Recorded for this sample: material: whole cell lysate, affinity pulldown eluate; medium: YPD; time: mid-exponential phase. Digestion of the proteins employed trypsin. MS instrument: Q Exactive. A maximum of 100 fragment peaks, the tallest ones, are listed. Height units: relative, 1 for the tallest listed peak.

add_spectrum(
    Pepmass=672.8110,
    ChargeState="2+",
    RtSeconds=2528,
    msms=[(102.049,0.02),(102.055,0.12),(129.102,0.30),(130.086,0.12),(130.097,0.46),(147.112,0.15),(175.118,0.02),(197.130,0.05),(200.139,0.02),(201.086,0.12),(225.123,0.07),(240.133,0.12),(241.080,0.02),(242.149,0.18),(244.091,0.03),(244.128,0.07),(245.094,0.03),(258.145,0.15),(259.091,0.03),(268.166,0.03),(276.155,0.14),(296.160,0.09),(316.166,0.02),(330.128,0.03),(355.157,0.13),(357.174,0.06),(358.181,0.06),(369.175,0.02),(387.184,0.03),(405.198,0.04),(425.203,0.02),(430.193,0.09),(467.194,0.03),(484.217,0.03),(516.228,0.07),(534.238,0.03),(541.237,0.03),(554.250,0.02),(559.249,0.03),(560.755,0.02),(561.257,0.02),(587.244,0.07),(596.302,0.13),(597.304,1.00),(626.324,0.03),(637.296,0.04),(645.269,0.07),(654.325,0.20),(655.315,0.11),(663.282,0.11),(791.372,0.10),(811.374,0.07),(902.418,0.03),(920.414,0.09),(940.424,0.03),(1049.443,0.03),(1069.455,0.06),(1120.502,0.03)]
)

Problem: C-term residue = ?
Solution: It is lysine (K).

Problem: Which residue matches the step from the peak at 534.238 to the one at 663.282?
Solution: A gap of 129.044 fits glutamate (E), residue mass 129.043.

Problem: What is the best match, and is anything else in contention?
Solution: (pyro)-QLAEEKEEEEK
Reliability: confident, 99%

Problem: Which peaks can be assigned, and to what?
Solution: Imm-E (102.055); y1-H2O (129.102); y1-NH3 (130.086); y1 (147.112); a2 (197.130); b2 (225.123); y2-H2O (258.145); a3 (268.166); y2 (276.155); b3 (296.160); internal AEE (330.128); y3-H2O (387.184); y3 (405.198); b4 (425.203); y4-H2O (516.228); y4 (534.238); b5 (554.250); y9 2+ (560.755); y9 2+ 13C (561.257); y5-H2O (645.269); y5 (663.282); y6 (791.372); b7 (811.374); y7-H2O (902.418); y7 (920.414); b8 (940.424); b9 (1069.455); y9 (1120.502)

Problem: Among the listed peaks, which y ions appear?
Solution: y1, y2, y3, y4, y5, y6, y7 and y9.

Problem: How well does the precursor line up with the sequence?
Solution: Theory gives m/z 672.8119; the error is then -1.3 ppm.

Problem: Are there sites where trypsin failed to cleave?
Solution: missed=1; after K6.

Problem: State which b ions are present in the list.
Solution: b2, b3, b4, b5, b7, b8 and b9.